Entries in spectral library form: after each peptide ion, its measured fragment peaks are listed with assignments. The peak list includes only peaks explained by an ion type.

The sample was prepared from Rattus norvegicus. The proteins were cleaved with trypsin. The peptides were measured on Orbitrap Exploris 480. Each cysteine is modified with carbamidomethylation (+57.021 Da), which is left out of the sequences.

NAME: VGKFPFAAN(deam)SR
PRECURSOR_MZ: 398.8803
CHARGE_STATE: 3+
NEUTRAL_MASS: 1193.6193
(120.081 669) = imm(F)
(129.102 848) = a2
(143.081 65) = internal AA
(157.097 44) = b2
(175.119 198) = y1
(186.123 160) = internal GK
(262.151 999) = y2
(285.192 53) = b3
(333.192 117) = internal GKF
(377.178 275) = y3
(432.261 114) = b4
(448.215 305) = y4
(501.319 142) = a5
(519.252 199) = y5
(529.314 115) = b5
(648.387 156) = a6
(666.320 63) = y6
(676.385 46) = b6
(763.373 251) = y7
(910.442 79) = y8
Probability correct: 0.99

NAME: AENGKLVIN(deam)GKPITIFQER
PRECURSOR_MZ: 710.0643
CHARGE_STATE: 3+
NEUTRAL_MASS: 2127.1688
(120.081 121) = imm(F)
(173.092 243) = a2
(175.119 175) = y1
(183.149 248) = internal PI-CO
(185.165 47) = internal LV-CO
(186.124 154) = internal GK
(187.144 146) = internal IT-CO
(197.128 58) = internal IT-H2O
(201.087 206) = b2
(211.144 108) = internal PI
(213.160 46) = internal LV
(215.139 55) = internal IT
(244.093 50) = internal EN
(300.168 37) = internal NGK
(301.150 90) = internal N(deam)GK
(304.162 72) = y2
(312.192 56) = internal PIT
(414.234 72) = internal IN(deam)GK
(500.245 50) = b5
(579.288 154) = y4
(613.331 122) = b6
(692.372 134) = y5
(712.399 134) = b7
(793.420 546) = y6
(825.483 91) = b8
(906.505 149) = y7
(940.513 37) = b9
(1003.557 999) = y8
(1188.675 51) = y10
(1303.700 100) = y11
(1416.786 64) = y12
(1628.936 58) = y14
Probability correct: 0.99